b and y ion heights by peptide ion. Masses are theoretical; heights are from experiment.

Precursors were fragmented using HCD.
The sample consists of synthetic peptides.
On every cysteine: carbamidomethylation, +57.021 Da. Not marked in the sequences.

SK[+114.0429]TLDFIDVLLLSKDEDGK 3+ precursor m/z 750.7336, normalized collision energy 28
147.1128 / 3 y1
204.1343 / 18 y2
319.1612 / 3 y3
330.1772 / 27 b2
389.6825 / 1 y7^2+
431.2249 / 14 b3
446.2245 / 3 y8^2+
448.2038 / 5 y4
460.2478 / 1 b7^2+
502.7666 / 6 y9^2+
517.7613 / 4 b8^2+
544.3090 / 4 b4
559.3086 / 5 y10^2+
563.2308 / 6 y5
567.2955 / 7 b9^2+
608.8428 / 5 y11^2+
623.8375 / 7 b10^2+
659.3359 / 5 b5
666.3563 / 3 y12^2+
680.3796 / 2 b11^2+
691.3257 / 6 y6
722.8983 / 7 y13^2+
778.3577 / 26 y7
796.4325 / 10 y14^2+
806.4043 / 6 b6
853.9460 / 21 y15^2+
891.4418 / 24 y8
901.9985 / 2 b15^2+
910.4880 / 29 y16^2+
919.4883 / 3 b7
961.0118 / 100 y17^2+
966.5198 / 2 b16^2+
1004.5259 / 21 y9
1024.0333 / 9 b17^2+
1034.5153 / 13 b8
1117.6100 / 11 y10
1133.5837 / 10 b9
1216.6783 / 3 y11
1246.6677 / 6 b10
1331.7053 / 6 y12
1359.7518 / 3 b11

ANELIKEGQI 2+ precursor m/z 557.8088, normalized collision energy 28
132.1019 / 20 y1
186.0873 / 67 b2
260.1605 / 3 y2
315.1299 / 71 b3
317.1819 / 3 y3
344.2054 / 1 y6^2+
428.2140 / 32 b4
446.2245 / 3 y4
492.2614 / 2 b9^2+
522.2902 / 1 y9^2+
541.2980 / 10 b5
574.3195 / 74 y5
669.3930 / 13 b6
687.4036 / 100 y6
798.4356 / 9 b7
800.4876 / 57 y7
855.4570 / 7 b8
929.5302 / 42 y8
983.5156 / 14 b9

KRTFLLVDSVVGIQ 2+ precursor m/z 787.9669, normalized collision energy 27
147.0764 / 91 y1
260.1605 / 28 y2
285.2033 / 2 b2
317.1819 / 21 y3
416.2504 / 30 y4
429.7816 / 2 b7^2+
487.2951 / 2 b8^2+
515.3188 / 2 y5
530.8111 / 11 b9^2+
533.3195 / 2 b4
580.3453 / 26 b10^2+
602.3508 / 6 y6
629.8795 / 31 b11^2+
646.4035 / 7 b5
658.3903 / 68 b12^2+
714.9323 / 100 b13^2+
717.3777 / 2 y7
759.4875 / 11 b6
858.5560 / 19 b7
973.5829 / 15 b8
1042.6143 / 3 y10
1060.6150 / 4 b9
1159.6833 / 23 b10
1258.7518 / 26 b11
1315.7732 / 16 b12
1428.8573 / 10 b13

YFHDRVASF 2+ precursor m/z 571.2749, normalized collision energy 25
166.0863 / 8 y1
253.1183 / 13 y2
311.1390 / 8 b2
324.1554 / 2 y3
360.1666 / 1 b5^2+
409.7008 / 5 b6^2+
416.2090 / 100 y7^2+
445.2194 / 21 b7^2+
448.1979 / 11 b3
488.7354 / 27 b8^2+
489.7432 / 24 y8^2+
563.2249 / 2 b4
579.3250 / 6 y5
694.3519 / 17 y6
719.3260 / 2 b5
818.3944 / 4 b6
831.4108 / 31 y7
889.4315 / 9 b7
976.4636 / 3 b8
978.4792 / 3 y8

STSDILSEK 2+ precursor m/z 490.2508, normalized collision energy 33
147.1128 / 27 y1
189.0870 / 59 b2
276.1554 / 19 y2
363.1874 / 91 y3
391.1460 / 9 b4
446.7347 / 1 y8^2+
476.2715 / 57 y4
504.2300 / 2 b5
589.3555 / 38 y5
704.3825 / 29 y6
791.4146 / 100 y7
892.4622 / 5 y8

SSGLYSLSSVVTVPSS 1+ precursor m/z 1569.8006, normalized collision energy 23
290.1347 / 3 y3
508.2402 / 3 b5
708.3563 / 16 b7
795.3883 / 16 b8
862.4517 / 6 y9
882.4203 / 6 b9
975.5357 / 9 y10
981.4888 / 44 b10
1062.5677 / 72 y11
1080.5571 / 94 b11
1181.6049 / 34 b12
1280.6732 / 100 b13